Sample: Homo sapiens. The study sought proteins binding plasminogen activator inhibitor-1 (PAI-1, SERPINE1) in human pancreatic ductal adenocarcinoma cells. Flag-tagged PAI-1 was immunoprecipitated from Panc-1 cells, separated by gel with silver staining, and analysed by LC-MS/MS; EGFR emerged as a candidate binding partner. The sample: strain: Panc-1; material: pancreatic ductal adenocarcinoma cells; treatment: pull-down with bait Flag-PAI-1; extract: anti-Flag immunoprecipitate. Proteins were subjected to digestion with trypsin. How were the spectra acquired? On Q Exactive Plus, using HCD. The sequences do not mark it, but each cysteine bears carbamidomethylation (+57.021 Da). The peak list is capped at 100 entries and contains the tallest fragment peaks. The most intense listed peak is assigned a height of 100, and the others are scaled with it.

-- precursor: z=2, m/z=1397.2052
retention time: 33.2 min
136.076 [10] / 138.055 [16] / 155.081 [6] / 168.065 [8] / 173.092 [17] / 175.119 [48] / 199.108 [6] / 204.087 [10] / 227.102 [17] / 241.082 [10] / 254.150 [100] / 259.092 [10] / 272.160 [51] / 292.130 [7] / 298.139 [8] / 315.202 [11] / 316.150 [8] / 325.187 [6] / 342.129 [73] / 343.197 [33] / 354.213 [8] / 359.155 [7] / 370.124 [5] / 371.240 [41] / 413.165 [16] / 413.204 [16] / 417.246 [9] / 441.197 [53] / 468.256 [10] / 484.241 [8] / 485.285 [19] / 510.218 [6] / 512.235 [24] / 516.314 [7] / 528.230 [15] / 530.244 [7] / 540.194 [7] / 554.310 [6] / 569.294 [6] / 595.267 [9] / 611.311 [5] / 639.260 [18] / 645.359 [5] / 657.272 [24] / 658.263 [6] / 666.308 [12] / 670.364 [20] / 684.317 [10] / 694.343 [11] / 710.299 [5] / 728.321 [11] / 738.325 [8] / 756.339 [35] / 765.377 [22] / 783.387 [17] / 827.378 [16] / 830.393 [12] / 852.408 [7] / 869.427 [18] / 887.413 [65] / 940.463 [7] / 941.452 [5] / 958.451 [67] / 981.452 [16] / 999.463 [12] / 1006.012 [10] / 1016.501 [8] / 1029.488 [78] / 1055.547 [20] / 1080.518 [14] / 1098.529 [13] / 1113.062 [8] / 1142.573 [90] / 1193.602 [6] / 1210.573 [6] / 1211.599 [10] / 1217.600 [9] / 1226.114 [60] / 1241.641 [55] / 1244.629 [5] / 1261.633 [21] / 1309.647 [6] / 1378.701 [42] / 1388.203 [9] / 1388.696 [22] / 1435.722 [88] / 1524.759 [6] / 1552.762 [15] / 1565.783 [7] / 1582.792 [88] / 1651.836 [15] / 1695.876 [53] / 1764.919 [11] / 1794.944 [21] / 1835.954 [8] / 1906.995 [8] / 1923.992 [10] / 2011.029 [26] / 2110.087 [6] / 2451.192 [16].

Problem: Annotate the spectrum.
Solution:
155.081: b2-H2O+
173.092: b2+
175.119: y1+
199.108: internal-PE-CO
227.102: internal-PE
254.150: b3-H2O+
272.160: b3+
298.139: internal-APE
315.202: a4+
316.150: internal-VSE
325.187: b4-H2O+
342.129: internal-PED
343.197: b4+
354.213: y3-NH3+
371.240: y3+
413.165: internal-APED
441.197: internal-PEDV
468.256: y4-NH3+
485.285: y4+
528.230: internal-PEDVS
569.294: b6+
657.272: internal-PEDVSE
666.308: b7-H2O+
670.364: y6+
684.317: b7+
765.377: b8-H2O+
783.387: b8+
830.393: y7+
852.408: b9-H2O+
887.413: y8+
958.451: y9+
981.452: b10-H2O+
999.463: b10+
1006.012: y19++
1029.488: y10+
1055.547: y20++
1080.518: b11-H2O+
1098.529: b11+
1113.062: y21++
1142.573: y11+
1193.602: b12-H2O+
1217.600: y23-NH3++
1226.114: y23++
1241.641: y12+
1261.633: y24++
1378.701: y13+
1388.203: precursor-H2O++
1388.696: precursor-NH3++
1435.722: y14+
1552.762: b15+
1582.792: y15+
1651.836: b16+
1695.876: y16+
1764.919: b17+
1794.944: y17+
1835.954: b18+
1906.995: b19+
1923.992: y18+
2011.029: y19+
2110.087: y20+
2451.192: y23+

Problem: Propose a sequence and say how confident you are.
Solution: ATVAPEDVSEVIFGHVLAAGCGQNPVR, confident